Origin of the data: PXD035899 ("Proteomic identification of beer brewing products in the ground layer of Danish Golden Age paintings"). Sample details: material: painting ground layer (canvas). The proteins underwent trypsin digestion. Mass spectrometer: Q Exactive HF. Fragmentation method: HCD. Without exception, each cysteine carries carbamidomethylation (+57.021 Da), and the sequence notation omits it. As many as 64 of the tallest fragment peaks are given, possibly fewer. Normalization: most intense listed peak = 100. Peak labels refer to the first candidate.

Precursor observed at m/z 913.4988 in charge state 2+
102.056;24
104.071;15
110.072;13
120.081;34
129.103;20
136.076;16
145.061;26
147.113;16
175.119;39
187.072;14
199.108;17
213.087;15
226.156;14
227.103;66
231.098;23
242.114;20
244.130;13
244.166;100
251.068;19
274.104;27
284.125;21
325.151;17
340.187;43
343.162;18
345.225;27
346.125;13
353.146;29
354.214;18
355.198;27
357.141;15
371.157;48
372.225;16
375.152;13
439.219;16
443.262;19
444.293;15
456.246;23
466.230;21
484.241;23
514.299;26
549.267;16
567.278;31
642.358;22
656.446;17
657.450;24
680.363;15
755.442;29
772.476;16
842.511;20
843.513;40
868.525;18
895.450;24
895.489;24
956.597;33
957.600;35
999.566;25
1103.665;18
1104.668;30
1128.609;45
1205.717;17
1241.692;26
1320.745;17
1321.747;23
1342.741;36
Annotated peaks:
y1: 147.11
y2: 244.17
y3: 372.23
y4: 443.26
y5: 514.30
y6: 642.36
y7: 755.44
y8: 868.53
y9: 999.57
y10: 1128.61
y11: 1241.69
y12: 1342.74
b2: 145.06
b3: 242.11
b4: 371.16
b5: 484.24
y1-18: 129.10
y2-18: 226.16
y3-18: 354.21
y3-17: 355.20
b4-18: 353.15
b5-18: 466.23
b6-18: 567.28
b7-18: 680.36
a4: 343.16
a5: 456.25
int(GPE): 284.13
int(PEL): 340.19
immonium E: 102.06
First choice: SGPELTIEMILQAAQPK (99%)
Modifications: none | Chemical formula: C80H136N20O26S | Calculated mass: 1824.9655 Da | Precursor mass error: +9.6 ppm | Intensity explained: 51% | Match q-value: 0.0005 | Neutral mass: 1824.983 Da | Order not shown by the fragments: S1-G2